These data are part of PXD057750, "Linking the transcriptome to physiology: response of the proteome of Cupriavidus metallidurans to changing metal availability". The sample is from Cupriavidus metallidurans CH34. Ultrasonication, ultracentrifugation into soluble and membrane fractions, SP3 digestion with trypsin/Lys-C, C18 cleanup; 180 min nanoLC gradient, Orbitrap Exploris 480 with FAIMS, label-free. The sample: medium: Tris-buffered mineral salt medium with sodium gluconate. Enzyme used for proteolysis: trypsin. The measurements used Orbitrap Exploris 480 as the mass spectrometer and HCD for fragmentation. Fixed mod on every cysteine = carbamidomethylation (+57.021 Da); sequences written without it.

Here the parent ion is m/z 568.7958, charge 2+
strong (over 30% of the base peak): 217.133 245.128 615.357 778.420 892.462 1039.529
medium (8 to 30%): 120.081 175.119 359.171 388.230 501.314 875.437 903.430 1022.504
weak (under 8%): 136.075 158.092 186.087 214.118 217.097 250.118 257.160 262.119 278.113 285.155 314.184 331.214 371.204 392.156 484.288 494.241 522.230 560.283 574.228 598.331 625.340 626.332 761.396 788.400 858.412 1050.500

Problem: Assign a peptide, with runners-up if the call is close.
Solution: PFNYNLGGVR
Assignment confidence: 0.99
Other candidates: none close

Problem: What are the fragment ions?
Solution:
175.119  y1
388.230  y4
501.314  y5
615.357  y6
778.420  y7
892.462  y8
1039.529  y9
245.128  b2
359.171  b3
522.230  b4
158.092  y1-NH3
257.160  y2-NH3
314.184  y3-NH3
371.204  y4-NH3
484.288  y5-NH3
598.331  y6-NH3
761.396  y7-NH3
875.437  y8-NH3
1022.504  y9-NH3
217.133  a2
494.241  a4
560.283  precursor-NH3 2+
214.118  int. GGV
250.118  int. NY-CO
262.119  int. FN
278.113  int. NY
285.155  int. NLG
392.156  int. NYN
120.081  Imm-F
136.075  Imm-Y